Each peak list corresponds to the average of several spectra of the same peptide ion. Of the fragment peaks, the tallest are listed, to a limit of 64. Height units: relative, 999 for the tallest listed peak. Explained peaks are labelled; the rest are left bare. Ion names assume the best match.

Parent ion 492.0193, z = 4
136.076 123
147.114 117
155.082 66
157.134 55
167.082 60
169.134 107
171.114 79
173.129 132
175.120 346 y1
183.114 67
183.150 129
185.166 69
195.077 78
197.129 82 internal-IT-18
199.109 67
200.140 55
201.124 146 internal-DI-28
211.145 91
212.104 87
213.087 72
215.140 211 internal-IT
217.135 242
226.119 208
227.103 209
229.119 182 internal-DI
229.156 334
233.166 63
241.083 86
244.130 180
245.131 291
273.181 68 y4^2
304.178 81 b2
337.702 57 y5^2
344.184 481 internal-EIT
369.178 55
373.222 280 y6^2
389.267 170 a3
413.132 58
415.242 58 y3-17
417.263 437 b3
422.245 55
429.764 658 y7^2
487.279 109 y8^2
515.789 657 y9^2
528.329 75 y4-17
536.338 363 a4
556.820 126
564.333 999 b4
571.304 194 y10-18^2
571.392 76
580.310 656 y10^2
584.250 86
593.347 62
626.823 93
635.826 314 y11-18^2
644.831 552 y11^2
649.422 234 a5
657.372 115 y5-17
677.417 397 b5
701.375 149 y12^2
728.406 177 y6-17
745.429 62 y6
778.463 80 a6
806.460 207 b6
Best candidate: RFIFLEEGDIAEITRR
Confidence: 99%
Also possible: none
Modifications: none; Elemental formula: C88H141N25O26; Intensity explained: 70%; Backbone bonds with an ion: 12 of 15; Source protein: Glutamine--fructose-6-phosphate aminotransferase [isomerizing] (glmS, P17169); Stretches of unproven order: R1-F2, I13-R15

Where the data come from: Organism of origin: Escherichia coli. Dissociation method: HCD.